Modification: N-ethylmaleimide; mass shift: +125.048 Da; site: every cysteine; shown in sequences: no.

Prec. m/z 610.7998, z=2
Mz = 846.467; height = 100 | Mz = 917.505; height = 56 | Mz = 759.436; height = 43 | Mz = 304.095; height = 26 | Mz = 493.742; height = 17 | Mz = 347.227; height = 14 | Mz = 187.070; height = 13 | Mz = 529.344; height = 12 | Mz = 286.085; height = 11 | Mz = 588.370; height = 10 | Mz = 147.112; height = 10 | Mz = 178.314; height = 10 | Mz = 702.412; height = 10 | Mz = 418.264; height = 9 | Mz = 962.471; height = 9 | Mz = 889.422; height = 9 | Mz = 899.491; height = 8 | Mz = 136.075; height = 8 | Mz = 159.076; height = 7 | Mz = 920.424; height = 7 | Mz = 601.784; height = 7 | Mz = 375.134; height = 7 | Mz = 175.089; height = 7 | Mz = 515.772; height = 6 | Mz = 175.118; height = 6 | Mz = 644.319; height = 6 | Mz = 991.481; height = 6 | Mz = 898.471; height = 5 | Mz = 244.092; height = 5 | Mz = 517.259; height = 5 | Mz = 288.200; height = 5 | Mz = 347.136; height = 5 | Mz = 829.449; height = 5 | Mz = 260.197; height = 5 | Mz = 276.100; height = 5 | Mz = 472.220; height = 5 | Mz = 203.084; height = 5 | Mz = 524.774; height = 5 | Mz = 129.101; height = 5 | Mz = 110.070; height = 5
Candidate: GDMASGNGLASLK
Chance of being right: 99%
Mods: none
Elemental formula: C49H85N15O19S
Calculated monoisotopic mass: 1219.5867 Da
Matched intensity: 73%
Cleavages seen: 10 of 12
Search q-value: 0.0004
Species: Rhodotorula toruloides
Measured neutral mass: 1219.585 Da
Order not shown by the fragments: G1-D2, G8-L9
Peaks accounted for: 129.10 [y1-18], 147.11 [y1], 159.08 [internal AS], 175.09 [internal MA-28], 203.08 [internal MA], 260.20 [y2], 276.10 [a3], 286.09 [b3-18], 304.10 [b3], 347.14 [a4], 347.23 [y3], 375.13 [b4], 418.26 [y4], 515.77 [y11-18^2+], 524.77 [y11^2+], 588.37 [y6], 601.78 [p-18^2+], 702.41 [y7], 759.44 [y8], 829.45 [y9-17], 846.47 [y9], 899.49 [y10-18], 917.51 [y10]

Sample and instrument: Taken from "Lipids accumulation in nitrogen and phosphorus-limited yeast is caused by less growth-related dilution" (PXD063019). The study covers Yarrowia lipolytica and Rhodotorula toruloides. Conditions of this sample: strain: IFO0880; material: cells; method: label-free data-dependent acquisition, Orbitrap Fusion Lumos. Digestion of the proteins employed trypsin. The experiment used HCD for fragmentation.